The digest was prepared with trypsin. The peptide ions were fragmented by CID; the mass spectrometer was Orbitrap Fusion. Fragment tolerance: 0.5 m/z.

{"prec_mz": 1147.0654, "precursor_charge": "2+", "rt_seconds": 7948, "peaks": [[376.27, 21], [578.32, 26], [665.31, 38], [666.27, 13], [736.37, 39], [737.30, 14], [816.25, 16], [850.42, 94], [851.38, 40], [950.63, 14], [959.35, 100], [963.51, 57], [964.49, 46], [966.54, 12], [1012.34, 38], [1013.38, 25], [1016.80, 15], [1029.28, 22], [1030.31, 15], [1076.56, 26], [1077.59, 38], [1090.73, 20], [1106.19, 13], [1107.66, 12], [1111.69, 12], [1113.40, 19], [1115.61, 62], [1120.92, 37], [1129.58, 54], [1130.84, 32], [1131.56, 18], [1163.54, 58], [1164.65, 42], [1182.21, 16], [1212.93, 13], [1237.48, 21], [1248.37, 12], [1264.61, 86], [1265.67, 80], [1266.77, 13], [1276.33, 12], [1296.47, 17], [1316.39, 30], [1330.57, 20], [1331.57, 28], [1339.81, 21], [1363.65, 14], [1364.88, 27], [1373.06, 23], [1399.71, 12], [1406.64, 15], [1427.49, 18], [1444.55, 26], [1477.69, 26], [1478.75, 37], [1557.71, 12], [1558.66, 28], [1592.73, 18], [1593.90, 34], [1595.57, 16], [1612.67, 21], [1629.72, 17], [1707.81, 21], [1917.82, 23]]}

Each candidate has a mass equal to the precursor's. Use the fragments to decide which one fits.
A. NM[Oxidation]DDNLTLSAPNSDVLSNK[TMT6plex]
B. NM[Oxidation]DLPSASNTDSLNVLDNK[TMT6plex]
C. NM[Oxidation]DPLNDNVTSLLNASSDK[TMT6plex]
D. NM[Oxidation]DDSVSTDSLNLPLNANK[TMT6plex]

C - NM[Oxidation]DPLNDNVTSLLNASSDK[TMT6plex].

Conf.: 0.90
Could also be: NMDP[Oxidation]LNDNVTSLLNASSDK[TMT6plex] [0.10]
Assigned peaks under the best match:
mz,ion
376.27,y1
578.32,y3
665.31,y4
666.27,y4 13C
736.37,y5
737.30,y5 13C
816.25,b7
850.42,y6
851.38,y6 13C
959.35,y16^2+
963.51,y7
1012.34,b9-17
1013.38,b9-17 13C
1016.80,y17^2+
1029.28,b9
1030.31,b9 13C
1076.56,y8
1113.40,b10-17
1163.54,y9
1164.65,y9 13C
1264.61,y10
1265.67,y10 13C
1330.57,b12
1363.65,y11
1477.69,y12
1557.71,b14
1592.73,y13
1917.82,b18